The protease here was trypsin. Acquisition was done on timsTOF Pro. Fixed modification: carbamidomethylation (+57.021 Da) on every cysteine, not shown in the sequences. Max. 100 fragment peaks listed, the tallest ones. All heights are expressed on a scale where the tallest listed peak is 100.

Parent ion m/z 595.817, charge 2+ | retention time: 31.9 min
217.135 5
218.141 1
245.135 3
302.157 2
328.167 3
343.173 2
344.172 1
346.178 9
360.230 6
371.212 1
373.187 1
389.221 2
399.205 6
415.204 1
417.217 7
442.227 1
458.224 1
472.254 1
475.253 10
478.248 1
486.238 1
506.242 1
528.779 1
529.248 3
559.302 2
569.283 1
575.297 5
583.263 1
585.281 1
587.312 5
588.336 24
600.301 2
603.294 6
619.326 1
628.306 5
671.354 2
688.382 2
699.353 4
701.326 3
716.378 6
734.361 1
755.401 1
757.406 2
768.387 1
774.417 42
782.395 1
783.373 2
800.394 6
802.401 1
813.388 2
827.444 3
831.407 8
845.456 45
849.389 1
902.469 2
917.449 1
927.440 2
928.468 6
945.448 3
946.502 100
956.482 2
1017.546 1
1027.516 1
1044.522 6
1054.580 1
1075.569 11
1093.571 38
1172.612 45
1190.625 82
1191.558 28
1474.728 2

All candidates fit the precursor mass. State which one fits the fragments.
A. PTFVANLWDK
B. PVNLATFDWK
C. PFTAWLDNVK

C fits best. Looking at matched b and y ions, we get 4 for A, 2 for B and 14 for C.

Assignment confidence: confident, 99%
Ion assignments:
y_8 946.502
precursor 1190.625
y_7 845.456
y_6 774.417
y_9 1093.571
y_5 588.336
y_9-H2O 1075.569
y_4 475.253
b_3 346.178
b_7 831.407
b_4 417.217
b_6 716.378
y_3 360.230
b_5 603.294
b_9 1044.522
b_4-H2O 399.205
a_5 575.297
a_2 217.135
b_3-H2O 328.167
y_7-H2O 827.444
b_8 945.448
b_8-H2O 927.440
b_7-H2O 813.388
a_6 688.382
a_4 389.221
AWL internal 371.212
b_5-H2O 585.281
y_4-NH3 458.224
a_8 917.449
AWLD internal 486.238
a_2 isotope 218.141
TAWL internal 472.254
FTAW internal 506.242